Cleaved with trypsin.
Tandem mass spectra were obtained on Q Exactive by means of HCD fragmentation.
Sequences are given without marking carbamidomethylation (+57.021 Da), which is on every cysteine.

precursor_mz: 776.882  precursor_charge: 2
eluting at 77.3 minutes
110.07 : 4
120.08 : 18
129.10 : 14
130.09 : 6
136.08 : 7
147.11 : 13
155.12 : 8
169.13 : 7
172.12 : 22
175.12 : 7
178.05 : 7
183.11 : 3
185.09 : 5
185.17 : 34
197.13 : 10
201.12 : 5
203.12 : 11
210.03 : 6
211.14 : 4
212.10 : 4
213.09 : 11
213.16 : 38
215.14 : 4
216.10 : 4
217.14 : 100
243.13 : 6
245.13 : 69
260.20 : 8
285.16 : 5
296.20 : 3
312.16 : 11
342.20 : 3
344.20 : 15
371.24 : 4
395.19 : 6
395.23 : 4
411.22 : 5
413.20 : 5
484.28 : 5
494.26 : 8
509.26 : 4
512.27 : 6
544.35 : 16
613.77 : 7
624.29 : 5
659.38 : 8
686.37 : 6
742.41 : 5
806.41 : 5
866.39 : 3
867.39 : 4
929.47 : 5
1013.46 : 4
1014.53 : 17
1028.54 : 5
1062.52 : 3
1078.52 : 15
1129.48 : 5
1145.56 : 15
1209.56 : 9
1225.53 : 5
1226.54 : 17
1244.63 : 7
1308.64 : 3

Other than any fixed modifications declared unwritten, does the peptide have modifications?
Yes: oxidation on M8.

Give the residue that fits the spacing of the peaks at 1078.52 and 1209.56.
The observed gap, 131.04, agrees with the residue mass of methionine (M), 131.04.

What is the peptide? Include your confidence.
MIVMGSQM[+15.9949]DGNLLK - 0.99

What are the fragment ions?
y1 147.11
y2 260.20
y5 544.35
y6 659.38
y7 806.41
y10 1078.52
y11 1209.56
y12 1308.64
b2 245.13
b3 344.20
y1-H2O 129.10
y1-NH3 130.09
y7-CH4SO 742.41
y7-NH3^2 395.19
y11-CH4SO 1145.56
y12-CH4SO 1244.63
a2 217.14
internal IV-CO 185.17
internal IV 213.16
internal SQ 216.10
internal GNL 285.16

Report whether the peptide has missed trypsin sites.
No.

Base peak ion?
m/z: 217.14 | Ion: a2 | Description: the first 2 residues (MI), charge 1+, minus CO

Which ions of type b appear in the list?
b2 and b3.